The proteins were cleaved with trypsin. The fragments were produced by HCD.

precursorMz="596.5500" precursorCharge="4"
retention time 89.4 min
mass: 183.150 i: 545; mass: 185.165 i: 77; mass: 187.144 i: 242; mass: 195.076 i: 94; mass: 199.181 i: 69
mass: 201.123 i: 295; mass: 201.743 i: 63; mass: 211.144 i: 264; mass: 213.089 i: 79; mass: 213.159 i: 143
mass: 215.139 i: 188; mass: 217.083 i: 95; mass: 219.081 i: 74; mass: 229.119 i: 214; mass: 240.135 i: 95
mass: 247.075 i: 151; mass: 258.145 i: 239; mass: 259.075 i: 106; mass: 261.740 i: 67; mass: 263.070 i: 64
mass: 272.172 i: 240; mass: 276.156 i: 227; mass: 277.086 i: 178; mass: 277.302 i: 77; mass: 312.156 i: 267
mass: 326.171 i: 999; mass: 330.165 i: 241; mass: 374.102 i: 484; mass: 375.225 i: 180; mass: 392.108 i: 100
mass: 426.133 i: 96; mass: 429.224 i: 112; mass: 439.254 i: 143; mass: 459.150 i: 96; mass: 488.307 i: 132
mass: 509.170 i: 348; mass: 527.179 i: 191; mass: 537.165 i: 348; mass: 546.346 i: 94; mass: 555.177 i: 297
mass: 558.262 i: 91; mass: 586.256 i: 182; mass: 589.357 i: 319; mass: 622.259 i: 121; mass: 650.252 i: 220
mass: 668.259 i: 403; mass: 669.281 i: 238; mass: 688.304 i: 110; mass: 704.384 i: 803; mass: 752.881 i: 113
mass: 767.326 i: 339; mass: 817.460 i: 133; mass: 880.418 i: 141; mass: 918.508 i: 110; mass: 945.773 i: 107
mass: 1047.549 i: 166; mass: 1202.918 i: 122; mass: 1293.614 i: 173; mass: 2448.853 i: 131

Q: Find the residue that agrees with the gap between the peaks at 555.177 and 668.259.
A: The residue matching the gap of 113.082 is leucine or isoleucine (L/I), residue mass 113.084.

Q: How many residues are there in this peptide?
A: Peptide length = 20 residues.

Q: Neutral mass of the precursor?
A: Subtract 1.00728 from the m/z and multiply the result by 4: 2382.171 Da.

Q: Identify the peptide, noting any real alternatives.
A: EM[+15.9949]DYIVLPIDMETIDTLVEK [very high]

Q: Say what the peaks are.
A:
183.150  int. LP-CO
185.165  int. IV-CO
187.144  int. TI-CO
201.123  int. ID-CO
211.144  int. LP
213.089  b_2-CH4SO+
213.159  int. IV
215.139  int. TI
217.083  int. DT
219.081  int. DM-CO
229.119  int. ID
247.075  int. DM
258.145  y_2-H2O+
259.075  b_2-H2O+
263.070  int. M[+15.9949]D
276.156  y_2+
277.086  b_2+
312.156  int. TID-H2O
326.171  int. PID
330.165  int. TID
374.102  b_3-H2O+
375.225  y_3+
392.108  b_3+
426.133  int. M[+15.9949]DY
439.254  int. LPID
488.307  y_4+
527.179  a_4+
537.165  b_4-H2O+
555.177  b_4+
586.256  int. PIDME
589.357  y_5+
650.252  b_5-H2O+
668.259  b_5+
704.384  y_6+
767.326  b_6+
817.460  y_7+
880.418  b_7+
918.508  y_8+
1047.549  y_9+
1293.614  y_11+

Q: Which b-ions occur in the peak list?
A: b2, b3, b4, b5, b6 and b7.

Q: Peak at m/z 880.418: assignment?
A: At m/z 880.418 the ion is b_7+, which denotes the first 7 residues (EMDYIVL), charge 1+.

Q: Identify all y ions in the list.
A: y2, y3, y4, y5, y6, y7, y8, y9 and y11.

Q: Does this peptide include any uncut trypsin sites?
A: Zero missed sites.